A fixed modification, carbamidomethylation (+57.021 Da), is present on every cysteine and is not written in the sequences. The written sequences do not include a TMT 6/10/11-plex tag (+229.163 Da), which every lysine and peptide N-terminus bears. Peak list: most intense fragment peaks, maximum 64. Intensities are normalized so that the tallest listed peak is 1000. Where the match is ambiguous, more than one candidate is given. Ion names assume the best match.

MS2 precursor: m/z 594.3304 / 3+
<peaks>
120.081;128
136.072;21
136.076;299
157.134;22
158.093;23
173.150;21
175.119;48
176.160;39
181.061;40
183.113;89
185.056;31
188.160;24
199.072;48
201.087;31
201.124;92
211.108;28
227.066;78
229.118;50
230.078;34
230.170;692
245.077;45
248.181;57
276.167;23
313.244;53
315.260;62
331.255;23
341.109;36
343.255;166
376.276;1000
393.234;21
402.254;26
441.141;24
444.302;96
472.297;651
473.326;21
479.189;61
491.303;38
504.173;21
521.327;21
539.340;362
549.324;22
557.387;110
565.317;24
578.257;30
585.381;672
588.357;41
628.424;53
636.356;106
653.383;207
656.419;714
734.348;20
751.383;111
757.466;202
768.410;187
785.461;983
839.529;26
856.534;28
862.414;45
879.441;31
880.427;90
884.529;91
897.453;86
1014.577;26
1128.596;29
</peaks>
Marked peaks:
y1 +K: 376.276
y2 +Y: 539.340
y3 +N: 653.383
y4 +D: 768.410
y5 +E: 897.453
b1 +L: 343.255
b2 +E: 472.297
b3 +L: 585.381
b4 +A: 656.419
b5 +E: 785.461
b6 +V: 884.529
b8 +ED: 1128.596
y2-H2O: 521.327
y3-NH3: 636.356
y4-NH3: 751.383
y5-H2O: 879.441
y5-NH3: 880.427
a1: 315.260
a2: 444.302
a3: 557.387
a4: 628.424
a5: 757.466
a6: 856.534
int AE: 201.087
int EV-CO: 201.124
int EV-H2O: 211.108
int ED-H2O: 227.066
int EV: 229.118
int DN: 230.078
int ED: 245.077
Imm-Y: 136.076
tag ion: 230.170
Possible sequences:
  LELAEVEDNYK | 99%
PTMs: only the fixed ones
Calculated monoisotopic mass: 1779.9660 Da
Error: +1.9 ppm
Matched intensity: 86%
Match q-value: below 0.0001
Protein: Tax1-binding protein 1 homolog (Tax1bp1, Q3UKC1)
Protein's organism: Mus musculus

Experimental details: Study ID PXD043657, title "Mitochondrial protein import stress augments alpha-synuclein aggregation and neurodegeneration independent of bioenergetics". Taxonomy: Mus musculus. Experimental condition: material: spinal cord, Triton X-100 insoluble fraction; extract: 0.5% Triton X-100 insoluble fraction. Digestion of the proteins employed trypsin. MS instrument: Orbitrap Fusion Lumos.